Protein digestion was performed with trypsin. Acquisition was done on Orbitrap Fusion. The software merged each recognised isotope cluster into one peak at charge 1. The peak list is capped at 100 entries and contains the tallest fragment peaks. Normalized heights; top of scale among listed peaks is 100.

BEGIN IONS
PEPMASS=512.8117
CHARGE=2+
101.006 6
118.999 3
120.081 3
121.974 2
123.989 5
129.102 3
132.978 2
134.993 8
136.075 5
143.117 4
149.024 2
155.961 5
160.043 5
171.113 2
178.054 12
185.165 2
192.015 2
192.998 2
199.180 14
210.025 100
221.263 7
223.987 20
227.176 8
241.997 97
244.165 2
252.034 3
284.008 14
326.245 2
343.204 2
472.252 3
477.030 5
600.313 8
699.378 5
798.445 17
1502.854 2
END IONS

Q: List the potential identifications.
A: LIVVQEAPR
Reliability: 99%

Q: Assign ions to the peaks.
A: {"343.204": "y3+ +APR", "472.252": "y4+ +E", "600.313": "y5+ +Q", "699.378": "y6+ +V", "798.445": "y7+ +V", "227.176": "b2+ +LI", "326.245": "b3+ +V", "199.180": "a2+"}

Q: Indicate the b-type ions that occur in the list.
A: b2 and b3.

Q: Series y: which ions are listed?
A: y3, y4, y5, y6 and y7.

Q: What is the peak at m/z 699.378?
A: Ion y6+ is the peak at m/z 699.378: the last 6 residues (VQEAPR), charge 1+.